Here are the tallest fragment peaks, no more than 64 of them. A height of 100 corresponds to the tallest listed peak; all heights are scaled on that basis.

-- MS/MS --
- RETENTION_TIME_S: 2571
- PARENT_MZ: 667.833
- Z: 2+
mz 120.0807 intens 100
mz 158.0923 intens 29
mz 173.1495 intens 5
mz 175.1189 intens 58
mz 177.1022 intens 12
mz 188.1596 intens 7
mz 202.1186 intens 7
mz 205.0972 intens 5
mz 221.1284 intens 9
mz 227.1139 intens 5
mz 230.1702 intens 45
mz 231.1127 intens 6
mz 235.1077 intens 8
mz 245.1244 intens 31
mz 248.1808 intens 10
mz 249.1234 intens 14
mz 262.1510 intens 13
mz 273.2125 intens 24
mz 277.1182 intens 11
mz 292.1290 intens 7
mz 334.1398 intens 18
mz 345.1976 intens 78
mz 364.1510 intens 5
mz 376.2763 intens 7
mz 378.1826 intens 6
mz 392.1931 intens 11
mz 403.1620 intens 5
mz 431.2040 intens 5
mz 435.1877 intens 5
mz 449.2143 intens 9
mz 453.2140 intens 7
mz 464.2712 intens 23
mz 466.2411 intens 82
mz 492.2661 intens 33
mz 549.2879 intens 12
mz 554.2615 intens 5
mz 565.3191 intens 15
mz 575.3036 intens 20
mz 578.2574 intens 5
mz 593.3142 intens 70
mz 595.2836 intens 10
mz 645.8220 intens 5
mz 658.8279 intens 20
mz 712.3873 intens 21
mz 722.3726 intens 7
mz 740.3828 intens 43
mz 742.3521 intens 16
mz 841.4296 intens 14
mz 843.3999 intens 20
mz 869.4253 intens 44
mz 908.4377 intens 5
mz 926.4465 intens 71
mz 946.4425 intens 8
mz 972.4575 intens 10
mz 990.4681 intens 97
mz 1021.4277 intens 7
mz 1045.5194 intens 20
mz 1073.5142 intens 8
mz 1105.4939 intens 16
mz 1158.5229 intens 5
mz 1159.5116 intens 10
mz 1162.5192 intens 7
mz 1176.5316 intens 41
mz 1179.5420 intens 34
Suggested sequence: [+229.1629]-DFTFEGFSR
Posterior probability: 0.99
Molecular formula: C59[13C]4H88N13[15N]O18
Bond coverage: 8 of 8
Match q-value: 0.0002
Protein: Zyg-11 related, cell cycle regulator (Zer1, A0ABK0LLN4)
Residues: 275-283
Peak identities: 175.12 (y1 +R) | 262.15 (y2 +S) | 466.24 (y4 +GF) | 595.28 (y5 +E) | 742.35 (y6 +F) | 843.40 (y7 +T) | 990.47 (y8 +F) | 345.20 (b1 +[+229.1629]-D) | 492.27 (b2 +F) | 593.31 (b3 +T) | 740.38 (b4 +F) | 869.43 (b5 +E) | 926.45 (b6 +G) | 1073.51 (b7 +F) | 158.09 (y1-NH3) | 245.12 (y2-NH3) | 392.19 (y3-NH3) | 449.21 (y4-NH3) | 578.26 (y5-NH3) | 972.46 (y8-H2O) | 575.30 (b3-H2O) | 722.37 (b4-H2O) | 908.44 (b6-H2O) | 464.27 (a2) | 565.32 (a3) | 712.39 (a4) | 841.43 (a5) | 1045.52 (a7) | 658.83 (precursor-H2O++) | 177.10 (int. GF-CO) | 205.10 (int. GF) | 221.13 (int. FT-CO) | 231.11 (int. FT-H2O) | 235.11 (int. FS) | 249.12 (int. FT) | 277.12 (int. FE) | 292.13 (int. GFS) | 334.14 (int. FEG) | 435.19 (int. TFEG) | 120.08 (imm. F) | 230.17 (whole tag)

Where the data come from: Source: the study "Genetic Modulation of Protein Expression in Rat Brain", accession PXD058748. The sample originates from Rattus norvegicus. Recorded for this sample: material: whole brain. Enzyme used for proteolysis: trypsin. Spectra from Orbitrap Fusion, fragmentation method HCD.